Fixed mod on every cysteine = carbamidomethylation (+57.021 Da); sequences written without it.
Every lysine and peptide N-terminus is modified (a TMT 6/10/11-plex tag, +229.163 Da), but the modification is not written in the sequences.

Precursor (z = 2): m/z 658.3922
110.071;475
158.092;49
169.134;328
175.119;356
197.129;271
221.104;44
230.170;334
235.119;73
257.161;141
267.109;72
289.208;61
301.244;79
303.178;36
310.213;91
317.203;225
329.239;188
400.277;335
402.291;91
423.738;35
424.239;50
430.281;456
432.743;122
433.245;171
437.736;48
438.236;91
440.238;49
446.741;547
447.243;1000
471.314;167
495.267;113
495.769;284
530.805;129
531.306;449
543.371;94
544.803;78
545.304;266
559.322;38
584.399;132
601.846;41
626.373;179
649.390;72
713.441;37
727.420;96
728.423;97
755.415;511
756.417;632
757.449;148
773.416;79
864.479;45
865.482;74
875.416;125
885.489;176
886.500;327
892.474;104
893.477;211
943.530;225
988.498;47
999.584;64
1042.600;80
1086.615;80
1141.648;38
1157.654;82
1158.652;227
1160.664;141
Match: SIIDVEGVVR
Certainty: highly likely
Mods: only the fixed ones
Theoretical neutral mass: 1314.7710 Da
Explained intensity: 17%
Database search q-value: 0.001
From protein: Aspartate--tRNA ligase, cytoplasmic (Dars1, Q922B2)
Protein positions: 112-121
Residues the ladder does not order: D4-V5, E6-G7
Interpreted peaks: y1-NH3 (158.092); y1 (175.119); intact tag (230.170); y2-NH3 (257.161); a1 (289.208); b1 (317.203); a2 (402.291); b3 (543.371); y5 (559.322); precursor-H2O²⁺ (649.390); y7 (773.416); b7 (943.530); y9 (999.584); b8 (1042.600)

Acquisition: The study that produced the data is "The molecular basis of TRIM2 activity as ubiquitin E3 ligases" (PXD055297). Species listed for the study: Homo sapiens and Mus musculus. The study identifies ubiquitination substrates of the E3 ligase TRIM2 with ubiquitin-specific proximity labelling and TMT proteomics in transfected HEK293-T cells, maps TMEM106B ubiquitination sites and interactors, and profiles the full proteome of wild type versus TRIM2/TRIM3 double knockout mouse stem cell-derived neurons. Recorded for this sample: method: TMT isobaric labelling, high pH reversed-phase fractionation, nanoLC-MS/MS DDA; fraction: fraction 11. Digestion: trypsin. The data were collected using HCD fragmentation.